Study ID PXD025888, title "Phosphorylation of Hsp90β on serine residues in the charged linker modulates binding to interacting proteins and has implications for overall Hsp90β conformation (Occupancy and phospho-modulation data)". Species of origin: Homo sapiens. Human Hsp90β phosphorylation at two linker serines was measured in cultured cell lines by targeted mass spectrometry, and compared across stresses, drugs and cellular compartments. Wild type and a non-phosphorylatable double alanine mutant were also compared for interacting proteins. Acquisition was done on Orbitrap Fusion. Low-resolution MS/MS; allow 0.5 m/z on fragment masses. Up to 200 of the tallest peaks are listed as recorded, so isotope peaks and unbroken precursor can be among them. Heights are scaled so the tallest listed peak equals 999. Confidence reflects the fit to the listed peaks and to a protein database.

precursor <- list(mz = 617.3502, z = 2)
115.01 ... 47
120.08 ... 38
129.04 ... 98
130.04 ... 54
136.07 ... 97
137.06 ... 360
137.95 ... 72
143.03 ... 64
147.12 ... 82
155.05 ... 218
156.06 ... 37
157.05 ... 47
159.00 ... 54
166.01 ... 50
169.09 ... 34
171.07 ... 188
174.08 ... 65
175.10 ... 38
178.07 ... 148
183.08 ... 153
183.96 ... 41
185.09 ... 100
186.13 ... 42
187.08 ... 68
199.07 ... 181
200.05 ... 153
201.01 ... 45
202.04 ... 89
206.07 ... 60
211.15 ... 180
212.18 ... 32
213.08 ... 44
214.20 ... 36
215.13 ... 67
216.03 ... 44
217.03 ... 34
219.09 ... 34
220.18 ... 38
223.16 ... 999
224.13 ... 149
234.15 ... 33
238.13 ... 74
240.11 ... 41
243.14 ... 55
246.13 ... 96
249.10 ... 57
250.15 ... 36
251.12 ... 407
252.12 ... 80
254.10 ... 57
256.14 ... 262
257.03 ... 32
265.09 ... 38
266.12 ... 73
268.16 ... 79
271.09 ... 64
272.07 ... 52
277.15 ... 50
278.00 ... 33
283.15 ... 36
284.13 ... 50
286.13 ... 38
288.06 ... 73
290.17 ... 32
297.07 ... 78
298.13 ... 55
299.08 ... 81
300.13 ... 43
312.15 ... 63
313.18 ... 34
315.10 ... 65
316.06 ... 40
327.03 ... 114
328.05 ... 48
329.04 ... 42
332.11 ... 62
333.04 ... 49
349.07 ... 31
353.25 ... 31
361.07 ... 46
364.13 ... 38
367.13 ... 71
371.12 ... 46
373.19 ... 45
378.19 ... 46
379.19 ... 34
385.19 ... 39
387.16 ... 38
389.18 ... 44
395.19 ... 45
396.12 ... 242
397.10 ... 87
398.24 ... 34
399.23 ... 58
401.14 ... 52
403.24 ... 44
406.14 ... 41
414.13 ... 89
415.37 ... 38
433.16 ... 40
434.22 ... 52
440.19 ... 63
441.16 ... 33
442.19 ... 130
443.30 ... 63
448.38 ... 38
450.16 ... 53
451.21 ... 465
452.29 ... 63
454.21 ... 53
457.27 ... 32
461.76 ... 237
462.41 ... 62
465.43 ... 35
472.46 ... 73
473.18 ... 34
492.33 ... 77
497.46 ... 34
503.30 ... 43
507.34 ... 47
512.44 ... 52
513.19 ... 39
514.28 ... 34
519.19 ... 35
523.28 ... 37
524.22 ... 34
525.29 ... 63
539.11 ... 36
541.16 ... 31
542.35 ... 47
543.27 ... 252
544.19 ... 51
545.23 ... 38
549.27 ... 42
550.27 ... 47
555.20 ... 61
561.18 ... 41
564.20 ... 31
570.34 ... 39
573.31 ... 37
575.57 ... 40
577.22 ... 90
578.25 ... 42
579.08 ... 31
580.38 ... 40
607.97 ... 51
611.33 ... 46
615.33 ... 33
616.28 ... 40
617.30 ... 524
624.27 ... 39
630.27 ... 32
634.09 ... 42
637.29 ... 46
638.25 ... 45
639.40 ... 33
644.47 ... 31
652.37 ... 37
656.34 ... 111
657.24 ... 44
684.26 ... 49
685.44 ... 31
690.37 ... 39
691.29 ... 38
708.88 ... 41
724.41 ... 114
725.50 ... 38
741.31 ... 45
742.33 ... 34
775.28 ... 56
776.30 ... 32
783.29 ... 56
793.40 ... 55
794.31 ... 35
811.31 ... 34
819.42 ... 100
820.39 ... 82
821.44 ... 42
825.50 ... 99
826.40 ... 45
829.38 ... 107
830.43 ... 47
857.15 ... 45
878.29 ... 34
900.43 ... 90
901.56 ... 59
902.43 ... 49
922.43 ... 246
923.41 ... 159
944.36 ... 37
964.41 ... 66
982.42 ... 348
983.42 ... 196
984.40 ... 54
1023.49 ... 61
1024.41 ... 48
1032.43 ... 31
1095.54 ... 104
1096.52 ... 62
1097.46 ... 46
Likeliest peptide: LPTPTSSVPAQK(+8), 99%
Formula: C48[13C]6H92N12[15N]2O18 | Calculated mass: 1232.6856 Da | Error: +0.2 ppm | Intensity explained: 19% | Bond coverage: 9 of 11 | Species: Homo sapiens | Stretches of unproven order: L1-P2, P9-A10
Peaks accounted for: y1-18 at 137.06 | y1 at 155.05 | a2 at 183.08 | b2 at 211.15 | y2 at 283.15 | a3 at 284.13 | b3 at 312.15 | y4 at 451.21 | y4 iso1 at 452.29 | y9^2 at 461.76 | y5 at 550.27 | y6 at 637.29 | a7 at 656.34 | b7 at 684.26 | y7 at 724.41 | y7 iso1 at 725.50 | y8 at 825.50 | y8 iso1 at 826.40 | y9 at 922.43 | y9 iso1 at 923.41 | y10 at 1023.49 | y10 iso1 at 1024.41